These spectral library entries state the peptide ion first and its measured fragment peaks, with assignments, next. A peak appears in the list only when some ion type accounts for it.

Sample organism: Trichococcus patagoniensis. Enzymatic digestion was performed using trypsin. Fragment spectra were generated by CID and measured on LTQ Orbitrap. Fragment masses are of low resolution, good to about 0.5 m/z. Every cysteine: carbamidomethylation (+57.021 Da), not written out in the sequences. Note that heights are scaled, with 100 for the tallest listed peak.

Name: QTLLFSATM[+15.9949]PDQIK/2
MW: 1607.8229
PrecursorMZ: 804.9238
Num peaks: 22
388.29 5 y3
438.93 9 b4-NH3
456.12 8 b4
575.06 11 a5
600.38 66 y5
603.50 11 b5
633.84 6 y11²⁺
690.21 5 b6
743.15 6 b7-H2O
747.27 16 y6
795.82 80 p-H2O²⁺
848.26 39 y7
849.14 4 y7 iso1
901.37 6 y8-H2O
919.33 23 y8
991.20 25 b9-H2O
992.05 3 b9-H2O iso1
1006.21 100 y9
1009.17 31 b9
1135.41 6 y10-H2O
1153.29 55 y10
1266.46 22 y11
Probability: 99%

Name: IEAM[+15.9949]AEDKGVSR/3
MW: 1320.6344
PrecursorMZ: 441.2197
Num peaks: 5
242.84 8 b2
418.36 2 y4
431.13 5 y8²⁺
540.17 100 y10²⁺
604.76 37 y11²⁺
Probability: 99%

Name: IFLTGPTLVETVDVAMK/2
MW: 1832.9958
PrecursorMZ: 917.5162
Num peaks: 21
348.86 10 y3
430.00 9 y4-H2O
513.93 14 b5-H2O
532.21 11 b5
644.25 15 y6-H2O
730.96 23 y14²⁺
787.24 51 y15²⁺
825.29 16 b8-H2O
860.83 10 y16²⁺
892.40 15 y8
908.22 11 p-H2O²⁺
942.35 13 b9
991.53 55 y9
1154.50 14 b11-H2O
1271.57 10 b12
1302.40 52 y12
1359.38 100 y13
1460.57 32 y14
1467.73 8 b14-H2O
1538.64 9 b15-H2O
1573.53 33 y15
Probability: 99%

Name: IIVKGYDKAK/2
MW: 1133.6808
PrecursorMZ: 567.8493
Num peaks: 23
199.11 3 a2
218.03 3 y2
227.00 10 b2
326.01 4 b3
328.16 3 y3-H2O
346.33 11 y3
405.22 3 y7²⁺
454.85 31 y8²⁺
511.36 8 y9²⁺ or b5
558.90 100 p-H2O²⁺
663.28 8 y6-H2O
681.18 53 y6
789.23 30 b7
790.29 6 b7 iso1
809.33 24 y7
810.29 5 y7 iso1
890.38 5 y8-H2O
908.25 33 y8
909.38 7 y8 iso1
917.25 9 b8
970.37 5 b9-H2O
988.47 17 b9
989.37 2 b9 iso1
Probability: 99%

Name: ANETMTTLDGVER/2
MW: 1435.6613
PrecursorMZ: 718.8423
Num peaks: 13
398.06 16 b4-H2O
460.15 16 y4
575.35 39 y5
630.09 26 b6-H2O
683.29 15 y12²⁺
688.32 39 y6
709.94 100 p-H2O²⁺
749.32 7 b7
789.41 30 y7
890.61 30 y8
977.21 11 b9
1021.32 25 y9
1115.40 17 b11-H2O
Probability: 99%